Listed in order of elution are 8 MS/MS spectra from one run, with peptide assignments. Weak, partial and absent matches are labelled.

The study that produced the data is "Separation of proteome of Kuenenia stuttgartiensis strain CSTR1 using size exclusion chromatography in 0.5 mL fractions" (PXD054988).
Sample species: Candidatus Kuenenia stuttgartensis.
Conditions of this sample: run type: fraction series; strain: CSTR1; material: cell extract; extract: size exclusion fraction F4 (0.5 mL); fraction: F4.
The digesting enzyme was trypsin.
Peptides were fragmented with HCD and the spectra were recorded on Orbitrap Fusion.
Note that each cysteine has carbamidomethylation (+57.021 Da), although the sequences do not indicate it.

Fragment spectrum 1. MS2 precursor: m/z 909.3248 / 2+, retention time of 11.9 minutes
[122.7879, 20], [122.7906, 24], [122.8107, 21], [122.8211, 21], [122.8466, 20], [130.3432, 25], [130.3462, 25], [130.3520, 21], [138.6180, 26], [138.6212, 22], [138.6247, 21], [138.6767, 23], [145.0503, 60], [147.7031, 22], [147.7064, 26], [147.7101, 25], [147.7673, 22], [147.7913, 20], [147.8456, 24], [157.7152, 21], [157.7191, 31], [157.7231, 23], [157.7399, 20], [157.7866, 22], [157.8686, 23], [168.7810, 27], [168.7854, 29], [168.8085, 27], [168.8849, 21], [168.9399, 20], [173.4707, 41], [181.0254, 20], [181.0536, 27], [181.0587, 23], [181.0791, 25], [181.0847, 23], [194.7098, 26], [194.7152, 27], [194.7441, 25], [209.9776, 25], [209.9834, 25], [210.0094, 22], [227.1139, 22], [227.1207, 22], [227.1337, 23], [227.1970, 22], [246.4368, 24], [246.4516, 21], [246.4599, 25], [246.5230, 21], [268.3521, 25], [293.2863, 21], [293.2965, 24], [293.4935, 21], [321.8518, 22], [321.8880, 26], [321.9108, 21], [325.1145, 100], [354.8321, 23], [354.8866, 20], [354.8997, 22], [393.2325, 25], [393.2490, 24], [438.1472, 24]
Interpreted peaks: none made
Likeliest peptide: not identified

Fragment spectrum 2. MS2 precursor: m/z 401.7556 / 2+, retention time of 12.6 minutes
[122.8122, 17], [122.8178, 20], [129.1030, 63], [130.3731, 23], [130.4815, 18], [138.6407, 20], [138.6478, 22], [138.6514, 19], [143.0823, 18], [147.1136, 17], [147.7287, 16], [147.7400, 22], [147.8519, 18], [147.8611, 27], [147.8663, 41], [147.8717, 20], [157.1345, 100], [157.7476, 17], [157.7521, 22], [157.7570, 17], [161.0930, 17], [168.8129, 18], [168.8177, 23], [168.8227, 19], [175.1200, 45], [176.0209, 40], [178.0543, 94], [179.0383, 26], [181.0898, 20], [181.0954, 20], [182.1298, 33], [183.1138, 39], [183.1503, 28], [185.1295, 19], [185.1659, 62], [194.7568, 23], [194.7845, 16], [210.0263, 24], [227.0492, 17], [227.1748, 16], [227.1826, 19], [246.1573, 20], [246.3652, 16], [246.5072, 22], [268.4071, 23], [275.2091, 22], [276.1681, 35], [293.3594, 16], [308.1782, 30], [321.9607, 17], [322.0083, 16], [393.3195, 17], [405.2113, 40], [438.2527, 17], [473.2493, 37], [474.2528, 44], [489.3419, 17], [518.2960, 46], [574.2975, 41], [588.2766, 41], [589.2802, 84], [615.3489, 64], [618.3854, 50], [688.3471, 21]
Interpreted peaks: y1 +K (147.1136); y2 +K (275.2091); y4 +TI (489.3419); y5 +E (618.3854); b2 +AI (185.1295); y1-H2O (129.1030); a2 (157.1345)
Likeliest peptide: AIETIKK, 0.40

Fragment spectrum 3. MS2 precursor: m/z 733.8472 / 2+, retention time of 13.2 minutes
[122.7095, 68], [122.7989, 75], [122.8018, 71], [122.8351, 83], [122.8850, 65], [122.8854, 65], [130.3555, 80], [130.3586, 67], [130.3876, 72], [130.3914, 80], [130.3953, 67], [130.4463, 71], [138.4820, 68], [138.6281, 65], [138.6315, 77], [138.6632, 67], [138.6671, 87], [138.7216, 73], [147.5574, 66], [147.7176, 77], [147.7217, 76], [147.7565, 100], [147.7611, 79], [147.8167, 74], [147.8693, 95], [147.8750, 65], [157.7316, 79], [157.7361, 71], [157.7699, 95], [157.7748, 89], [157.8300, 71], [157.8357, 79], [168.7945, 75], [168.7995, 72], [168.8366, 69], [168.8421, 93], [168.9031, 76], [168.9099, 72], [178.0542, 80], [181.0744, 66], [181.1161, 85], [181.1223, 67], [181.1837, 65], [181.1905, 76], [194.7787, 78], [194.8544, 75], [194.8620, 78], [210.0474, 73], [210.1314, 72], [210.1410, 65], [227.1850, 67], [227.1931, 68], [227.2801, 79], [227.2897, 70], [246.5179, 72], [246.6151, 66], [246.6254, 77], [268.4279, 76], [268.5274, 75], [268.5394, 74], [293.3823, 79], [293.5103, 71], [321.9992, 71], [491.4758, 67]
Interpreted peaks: none made
Likeliest peptide: unidentified

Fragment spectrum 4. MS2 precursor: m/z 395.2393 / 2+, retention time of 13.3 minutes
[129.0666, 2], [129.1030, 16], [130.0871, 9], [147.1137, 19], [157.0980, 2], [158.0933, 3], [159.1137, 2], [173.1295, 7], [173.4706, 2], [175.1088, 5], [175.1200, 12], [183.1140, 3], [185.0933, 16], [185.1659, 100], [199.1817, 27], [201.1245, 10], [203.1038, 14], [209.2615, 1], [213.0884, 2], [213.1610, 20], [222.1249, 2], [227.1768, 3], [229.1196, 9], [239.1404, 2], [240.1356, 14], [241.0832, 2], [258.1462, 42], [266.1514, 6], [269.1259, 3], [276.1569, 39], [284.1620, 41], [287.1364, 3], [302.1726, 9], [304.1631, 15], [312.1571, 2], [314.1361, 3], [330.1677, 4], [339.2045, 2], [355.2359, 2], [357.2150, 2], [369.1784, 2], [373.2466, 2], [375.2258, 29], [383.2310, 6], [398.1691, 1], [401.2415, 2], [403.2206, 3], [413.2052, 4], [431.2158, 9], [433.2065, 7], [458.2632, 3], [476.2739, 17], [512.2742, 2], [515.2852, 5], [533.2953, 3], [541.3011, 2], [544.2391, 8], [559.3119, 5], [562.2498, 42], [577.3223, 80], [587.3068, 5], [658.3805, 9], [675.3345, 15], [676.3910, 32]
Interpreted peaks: y1 +K (147.1137); y2 +E (276.1569); y3 +V (375.2258); y4 +T (476.2739); y5 +T (577.3223); y6 +V (676.3910); b2 +IV (213.1610); y1-H2O (129.1030); y1-NH3 (130.0871); y2-H2O (258.1462); y3-H2O (357.2150); y4-H2O (458.2632); y5-H2O (559.3119); y6-H2O (658.3805); a2 (185.1659); int(VT-CO) (173.1295); int(TT-CO) (175.1088); int(VT-H2O) (183.1140); int(TT-H2O) (185.0933); int(VT) (201.1245); int(TT) (203.1038); int(VE) (229.1196); int(VTT-H2O) (284.1620); int(VTT) (302.1726); int(TVE-H2O) (312.1571); int(TVE) (330.1677); int(VTTV) (401.2415); int(TTVE) (431.2158)
Likeliest peptide: IVTTVEK, 0.95

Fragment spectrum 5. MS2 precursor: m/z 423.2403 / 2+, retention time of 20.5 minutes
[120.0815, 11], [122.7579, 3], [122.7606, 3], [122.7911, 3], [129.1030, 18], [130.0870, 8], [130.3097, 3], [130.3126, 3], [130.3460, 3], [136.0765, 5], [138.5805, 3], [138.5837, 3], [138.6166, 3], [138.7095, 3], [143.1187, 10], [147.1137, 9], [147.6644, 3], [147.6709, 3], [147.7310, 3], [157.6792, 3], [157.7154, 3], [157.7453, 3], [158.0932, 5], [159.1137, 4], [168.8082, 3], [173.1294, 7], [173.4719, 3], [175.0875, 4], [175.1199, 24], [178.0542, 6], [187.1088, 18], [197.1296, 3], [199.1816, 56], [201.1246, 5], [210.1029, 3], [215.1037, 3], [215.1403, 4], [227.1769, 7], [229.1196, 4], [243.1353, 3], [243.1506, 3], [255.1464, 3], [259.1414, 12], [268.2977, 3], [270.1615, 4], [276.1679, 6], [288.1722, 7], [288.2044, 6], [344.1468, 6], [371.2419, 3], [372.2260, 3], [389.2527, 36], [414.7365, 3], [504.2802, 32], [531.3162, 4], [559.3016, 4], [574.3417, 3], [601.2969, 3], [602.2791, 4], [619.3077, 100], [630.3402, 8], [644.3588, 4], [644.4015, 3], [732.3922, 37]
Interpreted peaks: y1 +R (175.1199); y2 +T (276.1679); y3 +I (389.2527); y4 +D (504.2802); y5 +D (619.3077); y6 +L (732.3922); b2 +LL (227.1769); y1-NH3 (158.0932); y2-NH3 (259.1414); y3-H2O (371.2419); y3-NH3 (372.2260); y5-H2O (601.2969); y5-NH3 (602.2791); a2 (199.1816); int(IT-H2O) (197.1296); int(LD-CO) (201.1246); int(IT) (215.1403); int(LD) (229.1196); int(LDD) (344.1468)
Likeliest peptide: LLDDITR, 0.98

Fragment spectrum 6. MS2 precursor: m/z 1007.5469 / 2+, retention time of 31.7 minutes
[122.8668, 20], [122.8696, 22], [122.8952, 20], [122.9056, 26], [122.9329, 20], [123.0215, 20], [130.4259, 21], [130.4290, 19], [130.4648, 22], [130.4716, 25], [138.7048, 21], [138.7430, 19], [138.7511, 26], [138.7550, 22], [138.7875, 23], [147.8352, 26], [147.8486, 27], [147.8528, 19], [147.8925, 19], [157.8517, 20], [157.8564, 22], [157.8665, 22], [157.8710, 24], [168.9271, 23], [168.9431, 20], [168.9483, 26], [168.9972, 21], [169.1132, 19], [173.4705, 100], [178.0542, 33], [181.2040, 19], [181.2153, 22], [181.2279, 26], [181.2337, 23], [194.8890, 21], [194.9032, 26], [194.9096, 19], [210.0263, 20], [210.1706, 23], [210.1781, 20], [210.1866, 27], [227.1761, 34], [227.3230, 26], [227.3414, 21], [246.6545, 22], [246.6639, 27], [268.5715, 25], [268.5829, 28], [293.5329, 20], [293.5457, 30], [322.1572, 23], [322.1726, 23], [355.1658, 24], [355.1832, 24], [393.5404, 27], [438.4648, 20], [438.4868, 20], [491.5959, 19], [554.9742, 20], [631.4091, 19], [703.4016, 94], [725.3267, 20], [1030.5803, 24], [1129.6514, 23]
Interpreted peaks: y7 (703.4016); y10 +VID (1030.5803); y11 +V (1129.6514); b2 +II (227.1761)
Likeliest peptide: IIYFQGYVVIDPGSTTLK, 0.60

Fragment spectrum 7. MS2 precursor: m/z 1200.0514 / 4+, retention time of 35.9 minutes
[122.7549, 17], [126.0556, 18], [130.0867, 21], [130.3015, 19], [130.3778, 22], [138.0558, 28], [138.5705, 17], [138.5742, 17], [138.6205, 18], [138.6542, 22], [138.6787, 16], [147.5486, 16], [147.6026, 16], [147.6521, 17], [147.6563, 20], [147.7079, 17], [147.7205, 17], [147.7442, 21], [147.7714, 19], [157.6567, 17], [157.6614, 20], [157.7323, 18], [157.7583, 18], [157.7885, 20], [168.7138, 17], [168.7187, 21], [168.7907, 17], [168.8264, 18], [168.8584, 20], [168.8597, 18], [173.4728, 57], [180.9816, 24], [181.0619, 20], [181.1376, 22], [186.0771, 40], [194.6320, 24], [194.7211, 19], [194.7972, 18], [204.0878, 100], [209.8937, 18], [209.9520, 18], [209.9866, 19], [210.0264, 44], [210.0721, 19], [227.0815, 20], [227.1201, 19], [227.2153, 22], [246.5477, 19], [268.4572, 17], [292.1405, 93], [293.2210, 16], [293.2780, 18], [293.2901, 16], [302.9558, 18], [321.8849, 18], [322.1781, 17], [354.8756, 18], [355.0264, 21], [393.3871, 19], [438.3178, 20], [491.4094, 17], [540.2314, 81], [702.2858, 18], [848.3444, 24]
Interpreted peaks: none made
Likeliest peptide: not identified

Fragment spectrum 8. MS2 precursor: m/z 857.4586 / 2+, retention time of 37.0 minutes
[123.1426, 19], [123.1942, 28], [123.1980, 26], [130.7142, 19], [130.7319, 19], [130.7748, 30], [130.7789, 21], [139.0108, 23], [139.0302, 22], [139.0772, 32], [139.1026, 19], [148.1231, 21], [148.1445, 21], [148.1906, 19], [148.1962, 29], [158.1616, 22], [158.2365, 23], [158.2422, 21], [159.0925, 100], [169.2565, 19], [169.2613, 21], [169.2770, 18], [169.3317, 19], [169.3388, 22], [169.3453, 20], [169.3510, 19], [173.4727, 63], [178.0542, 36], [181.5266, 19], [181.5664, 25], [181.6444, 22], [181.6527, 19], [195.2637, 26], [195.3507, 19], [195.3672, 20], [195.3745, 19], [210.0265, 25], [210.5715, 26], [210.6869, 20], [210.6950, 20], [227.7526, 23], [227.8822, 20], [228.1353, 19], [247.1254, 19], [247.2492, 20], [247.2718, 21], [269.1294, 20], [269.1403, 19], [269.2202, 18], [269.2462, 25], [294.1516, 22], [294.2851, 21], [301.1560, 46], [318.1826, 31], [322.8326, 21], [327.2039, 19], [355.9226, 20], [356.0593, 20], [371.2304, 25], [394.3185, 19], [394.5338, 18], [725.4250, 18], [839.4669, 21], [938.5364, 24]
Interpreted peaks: y2 +WI (318.1826); b2 +QV (228.1353); b3 +V (327.2039); b7 (725.4250); b9 +GG (839.4669); b10 +V (938.5364); imm W (159.0925)
Likeliest peptide: QVVVGIEGGVLSEEWI, 0.30; else VQVVGIEGGVLSEEWI, 0.15
Two adjacent residues could be the other way round.